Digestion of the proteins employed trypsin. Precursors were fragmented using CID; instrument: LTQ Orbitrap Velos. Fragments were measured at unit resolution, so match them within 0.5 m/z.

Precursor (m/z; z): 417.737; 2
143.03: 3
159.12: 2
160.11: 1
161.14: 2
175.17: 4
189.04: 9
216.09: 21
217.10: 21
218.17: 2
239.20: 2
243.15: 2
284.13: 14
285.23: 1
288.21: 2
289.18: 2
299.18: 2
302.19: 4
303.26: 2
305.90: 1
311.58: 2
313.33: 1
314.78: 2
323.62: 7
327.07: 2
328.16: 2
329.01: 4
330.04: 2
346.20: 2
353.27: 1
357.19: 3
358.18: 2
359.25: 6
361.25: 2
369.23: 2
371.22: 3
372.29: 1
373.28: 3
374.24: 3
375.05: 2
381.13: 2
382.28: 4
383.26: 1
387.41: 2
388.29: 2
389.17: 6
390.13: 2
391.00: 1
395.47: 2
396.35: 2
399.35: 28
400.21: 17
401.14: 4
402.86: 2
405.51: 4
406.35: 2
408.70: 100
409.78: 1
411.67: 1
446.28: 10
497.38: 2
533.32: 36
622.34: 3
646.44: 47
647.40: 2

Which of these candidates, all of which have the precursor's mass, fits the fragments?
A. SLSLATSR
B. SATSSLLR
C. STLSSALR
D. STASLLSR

C: STLSSALR.

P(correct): 99%
Ion assignments: 161.14 = a2; 175.17 = y1; 189.04 = b2; 284.13 = b3-H2O; 288.21 = y2; 302.19 = b3; 359.25 = y3; 371.22 = b4-H2O; 374.24 = y7^2; 389.17 = b4; 390.13 = b4+i; 408.70 = prec-H2O^2; 446.28 = y4; 533.32 = y5; 646.44 = y6; 647.40 = y6+i